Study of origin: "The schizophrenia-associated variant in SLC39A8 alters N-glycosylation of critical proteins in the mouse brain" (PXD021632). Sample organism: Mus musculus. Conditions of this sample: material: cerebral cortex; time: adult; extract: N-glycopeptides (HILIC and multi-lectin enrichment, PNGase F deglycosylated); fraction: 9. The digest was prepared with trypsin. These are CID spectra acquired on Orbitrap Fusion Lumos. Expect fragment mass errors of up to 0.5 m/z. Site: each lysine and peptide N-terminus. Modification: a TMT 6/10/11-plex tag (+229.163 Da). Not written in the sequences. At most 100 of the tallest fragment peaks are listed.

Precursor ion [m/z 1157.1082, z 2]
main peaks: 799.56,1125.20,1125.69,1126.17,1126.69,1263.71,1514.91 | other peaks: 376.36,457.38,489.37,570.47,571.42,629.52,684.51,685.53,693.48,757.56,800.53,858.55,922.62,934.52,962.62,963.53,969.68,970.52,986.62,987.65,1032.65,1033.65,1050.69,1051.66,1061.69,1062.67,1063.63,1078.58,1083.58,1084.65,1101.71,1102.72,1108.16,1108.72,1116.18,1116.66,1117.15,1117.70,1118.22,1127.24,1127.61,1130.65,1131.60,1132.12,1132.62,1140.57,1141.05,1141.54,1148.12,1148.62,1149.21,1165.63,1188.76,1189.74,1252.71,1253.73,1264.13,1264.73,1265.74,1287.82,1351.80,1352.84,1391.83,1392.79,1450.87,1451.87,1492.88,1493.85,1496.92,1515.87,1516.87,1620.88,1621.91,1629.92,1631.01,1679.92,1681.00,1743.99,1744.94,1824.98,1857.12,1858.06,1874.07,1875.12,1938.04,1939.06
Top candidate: NLINDYVSN[Deamidated]QTQGM[Oxidation]IK - 99%
Chemical formula: C94[13C]8H167N23[15N]2O33S
Calculated monoisotopic mass: 2312.2088 Da
Precursor error: -3.0 ppm
Taxon: Mus musculus
Residues the ladder does not order: N1-L2, S8-N9, G13-M14
Explained peaks: {"799.56": "b5", "1514.91": "y11", "1263.71": "b9", "1061.69": "b7", "1050.69": "y7", "1252.71": "y9", "800.53": "b5 13C", "1515.87": "y11 13C", "1062.67": "b7 13C", "962.62": "b6", "570.47": "b3", "1743.99": "y13", "457.38": "b2", "1051.66": "y7 13C", "684.51": "b4", "376.36": "y1", "1253.73": "y9 13C", "693.48": "y4", "1131.60": "b8-NH3", "1391.83": "b10", "1130.65": "b8-H2O", "1629.92": "y12", "1938.04": "b15", "922.62": "y6", "1492.88": "b11", "1351.80": "y10", "489.37": "y2", "1744.94": "y13 13C", "1620.88": "b12", "963.53": "b6 13C", "685.53": "b4 13C", "1824.98": "b14", "1939.06": "b15 13C", "1621.91": "b12 13C", "1392.79": "b10 13C", "571.42": "b3 13C", "1352.84": "y10 13C", "1493.85": "b11 13C", "1631.01": "y12 13C"}